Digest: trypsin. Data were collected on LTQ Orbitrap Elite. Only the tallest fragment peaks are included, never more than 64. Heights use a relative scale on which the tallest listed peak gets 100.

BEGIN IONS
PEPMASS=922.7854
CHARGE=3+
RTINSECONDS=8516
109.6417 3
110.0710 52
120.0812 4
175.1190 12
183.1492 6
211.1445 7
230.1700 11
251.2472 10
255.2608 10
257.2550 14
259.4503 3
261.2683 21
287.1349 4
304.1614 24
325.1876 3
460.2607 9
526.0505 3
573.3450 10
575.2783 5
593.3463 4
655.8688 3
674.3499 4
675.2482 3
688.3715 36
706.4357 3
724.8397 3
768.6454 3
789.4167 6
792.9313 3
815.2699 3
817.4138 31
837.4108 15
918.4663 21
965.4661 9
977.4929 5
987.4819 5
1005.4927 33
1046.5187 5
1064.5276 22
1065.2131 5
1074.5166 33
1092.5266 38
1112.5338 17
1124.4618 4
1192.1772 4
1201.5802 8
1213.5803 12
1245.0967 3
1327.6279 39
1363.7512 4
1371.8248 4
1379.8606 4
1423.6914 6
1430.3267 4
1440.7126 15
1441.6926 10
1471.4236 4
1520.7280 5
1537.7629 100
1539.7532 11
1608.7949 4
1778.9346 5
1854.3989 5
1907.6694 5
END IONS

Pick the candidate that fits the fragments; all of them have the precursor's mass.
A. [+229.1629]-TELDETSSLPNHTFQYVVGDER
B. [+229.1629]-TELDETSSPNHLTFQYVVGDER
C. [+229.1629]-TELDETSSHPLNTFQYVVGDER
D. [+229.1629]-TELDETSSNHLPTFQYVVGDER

C - [+229.1629]-TELDETSSHPLNTFQYVVGDER. Matching b and y ions: 15 for A, 15 for B, 18 for C and 15 for D.

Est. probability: 99%
Matched peaks: 175.12: y1 +R; 304.16: y2 +E; 575.28: y5 +VGD; 674.35: y6 +V; 837.41: y7 +Y; 965.47: y8 +Q; 1112.53: y9 +F; 1213.58: y10 +T; 1327.63: y11 +N; 1440.71: y12 +L; 1537.76: y13 +P; 460.26: b2 +[+229.1629]-TE; 573.35: b3 +L; 688.37: b4 +D; 817.41: b5 +E; 918.47: b6 +T; 1005.49: b7 +S; 1092.53: b8 +S; 287.13: y2-NH3; 1423.69: y12-NH3; 1520.73: y13-NH3; 987.48: b7-H2O; 1074.52: b8-H2O; 789.42: a5; 977.49: a7; 1064.53: a8; 183.15: int PL-CO; 211.14: int PL; 325.19: int PLN; 110.07: H immonium; 120.08: F immonium; 230.17: whole tag